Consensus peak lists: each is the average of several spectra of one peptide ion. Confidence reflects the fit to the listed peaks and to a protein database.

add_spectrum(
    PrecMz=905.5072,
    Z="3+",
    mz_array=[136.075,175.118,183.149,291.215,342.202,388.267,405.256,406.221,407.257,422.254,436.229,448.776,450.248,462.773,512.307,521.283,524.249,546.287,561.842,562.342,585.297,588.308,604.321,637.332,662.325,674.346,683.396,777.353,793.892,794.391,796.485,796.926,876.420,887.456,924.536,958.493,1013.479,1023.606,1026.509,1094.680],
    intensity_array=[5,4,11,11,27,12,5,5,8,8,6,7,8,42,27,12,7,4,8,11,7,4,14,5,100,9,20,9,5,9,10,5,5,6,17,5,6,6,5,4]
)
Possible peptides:
#1 [iTRAQ4plex]-RLPGDIQVVPIGVGPNANVQELER - 90%
PTMs: an iTRAQ 4-plex tag on the N-terminus | Stretches of unproven order: R1-D5, P10-G14, P15-N16, N18-V19, E21-E23
Fragment matches:
b(7)++: 462.773
b(8)++: 512.307
b(5)++: 342.202
b(5): 683.396
b(7): 924.536
b(9)++ 13C: 562.342
b(6): 796.485
y(5): 674.346
b(9)++: 561.842
y(10)++: 585.297
b(8): 1023.606
y(7): 887.456
y(8): 958.493
y(15)++: 796.926
y(1): 175.118
y(4): 546.287

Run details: This one is from Plasmodium falciparum. MS2 fragmentation method: HCD.